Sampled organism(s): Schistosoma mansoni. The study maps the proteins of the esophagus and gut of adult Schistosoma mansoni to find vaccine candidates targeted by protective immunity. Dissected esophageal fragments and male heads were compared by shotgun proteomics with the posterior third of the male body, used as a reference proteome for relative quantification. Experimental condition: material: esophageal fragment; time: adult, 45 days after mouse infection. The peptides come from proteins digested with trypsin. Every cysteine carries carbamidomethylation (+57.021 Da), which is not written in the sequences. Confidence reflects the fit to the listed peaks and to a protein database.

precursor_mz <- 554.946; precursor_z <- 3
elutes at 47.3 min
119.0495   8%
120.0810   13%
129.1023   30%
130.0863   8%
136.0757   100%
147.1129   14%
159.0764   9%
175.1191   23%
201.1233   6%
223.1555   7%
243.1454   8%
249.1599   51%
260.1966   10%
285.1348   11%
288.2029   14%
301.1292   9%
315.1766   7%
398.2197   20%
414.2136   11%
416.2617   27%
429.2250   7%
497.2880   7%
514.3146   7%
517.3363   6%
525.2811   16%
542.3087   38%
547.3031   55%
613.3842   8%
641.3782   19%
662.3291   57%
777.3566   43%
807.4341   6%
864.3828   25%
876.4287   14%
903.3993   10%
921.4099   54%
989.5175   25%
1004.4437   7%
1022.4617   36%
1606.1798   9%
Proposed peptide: KNWIVTGSDDMQLR (prob. 0.99)
Chemical formula: C71H115N21O23S
Theoretical neutral mass: 1661.8195 Da
Backbone bonds with an ion: 12 of 13
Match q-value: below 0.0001
Taxon: Schistosoma mansoni
Neutral mass: 1661.816 Da
Residues the ladder does not order: K1-N2
Marked peaks: 662.3291 y5; 547.3031 y4; 921.4099 y8; 777.3566 y6; 542.3087 b4; 1022.4617 y9; 416.2617 y3; 864.3828 y7; 175.1191 y1; 641.3782 b5; 525.2811 b4-NH3; 288.2029 y2; 414.2136 int. NWI; 903.3993 y8-H2O; 301.1292 int. NW; 159.0764 int. TG; 243.1454 b2; 613.3842 a5; 514.3146 a4; 1004.4437 y9-H2O; 429.2250 b3; 201.1233 int. VT